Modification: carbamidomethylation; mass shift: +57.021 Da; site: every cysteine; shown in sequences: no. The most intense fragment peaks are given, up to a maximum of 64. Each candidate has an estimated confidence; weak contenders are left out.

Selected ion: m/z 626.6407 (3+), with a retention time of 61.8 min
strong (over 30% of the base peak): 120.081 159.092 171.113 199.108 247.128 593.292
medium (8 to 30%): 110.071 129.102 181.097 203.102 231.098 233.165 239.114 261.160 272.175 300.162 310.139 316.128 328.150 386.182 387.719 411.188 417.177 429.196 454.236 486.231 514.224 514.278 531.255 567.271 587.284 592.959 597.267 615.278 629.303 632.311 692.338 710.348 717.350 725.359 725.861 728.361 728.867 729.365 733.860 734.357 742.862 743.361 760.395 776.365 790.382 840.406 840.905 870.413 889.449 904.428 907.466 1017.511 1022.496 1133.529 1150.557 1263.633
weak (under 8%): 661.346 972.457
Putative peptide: TPTEWIQDFKTHFLD, probability 98%
Modified residues: none | Formula: C88H124N20O26 | Source protein: Acyl-coenzyme A thioesterase THEM4 (THEM4, Q5T1C6) | Taxon: Homo sapiens | Order not shown by the fragments: T3-E4, K10-T11, L14-D15
Annotated peaks:
y2	247.13
y4	531.26
y6	760.40
y7	907.47
y7^2	454.24
y8	1022.50
y9	1150.56
y10	1263.63
y11^2	725.36
y13^2	840.41
y14^3	592.96
b2	199.11
b4	429.20
b5	615.28
b6	728.36
b12^2	742.86
y7-H2O	889.45
y9-NH3	1133.53
y9-NH3^2	567.27
b2-H2O	181.10
b4-H2O	411.19
b5-H2O	597.27
b6-H2O	710.35
b12-H2O^2	733.86
a2	171.11
a5	587.28
internal TE-CO	203.10
internal TE	231.10
internal FL-CO	233.17
internal TH	239.11
internal FL	261.16
internal PTE-H2O	310.14
internal EW	316.13
internal PTE	328.15
internal THF	386.18
internal TEW	417.18
internal FKTH	514.28
Imm-H	110.07
Imm-F	120.08
Imm-W	159.09
y11^2+i	725.86
b12-H2O^2+i	734.36
b12^2+i	743.36
y13^2+i	840.91

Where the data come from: Sample: Homo sapiens. Fragmentation was carried out by HCD.